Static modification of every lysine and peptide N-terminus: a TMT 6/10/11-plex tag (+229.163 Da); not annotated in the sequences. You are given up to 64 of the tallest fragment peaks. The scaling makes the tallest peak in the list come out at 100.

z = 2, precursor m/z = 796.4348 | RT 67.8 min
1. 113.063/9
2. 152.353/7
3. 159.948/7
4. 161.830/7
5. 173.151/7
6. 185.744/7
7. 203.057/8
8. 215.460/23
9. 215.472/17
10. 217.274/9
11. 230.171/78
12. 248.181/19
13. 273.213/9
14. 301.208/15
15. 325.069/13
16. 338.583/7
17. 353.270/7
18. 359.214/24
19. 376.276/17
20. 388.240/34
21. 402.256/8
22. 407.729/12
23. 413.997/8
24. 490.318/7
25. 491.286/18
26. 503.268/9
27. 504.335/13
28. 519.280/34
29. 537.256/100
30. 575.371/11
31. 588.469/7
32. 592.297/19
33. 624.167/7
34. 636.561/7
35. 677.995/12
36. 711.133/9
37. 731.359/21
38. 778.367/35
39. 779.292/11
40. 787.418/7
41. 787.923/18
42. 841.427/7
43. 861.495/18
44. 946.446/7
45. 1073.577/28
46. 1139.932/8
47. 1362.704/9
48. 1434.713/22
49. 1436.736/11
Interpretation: ASMPDNTAAQK
Certainty: 99%
Formula: C61[13C]8H116N16[15N]2O22S | Error: +6.8 ppm | Matched intensity: 41% | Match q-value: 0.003
Matched peaks: 230.17 cleaved tag | 273.21 a1 | 301.21 b1 | 376.28 y1 | 388.24 b2 | 491.29 a3 | 504.34 y2 | 519.28 b3 | 575.37 y3 | 731.36 b5 | 787.42 precursor-18^2 | 787.92 precursor-17^2 | 861.50 y6 | 946.45 b7 | 1073.58 y8

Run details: In terms of species, the sample is from Homo sapiens. Sample details: strain: SK-MEL-28; material: cultured cells; extract: MHC class I immunoprecipitated peptides. Proteolysis: trypsin. Spectra from Q Exactive HF, fragmentation method HCD.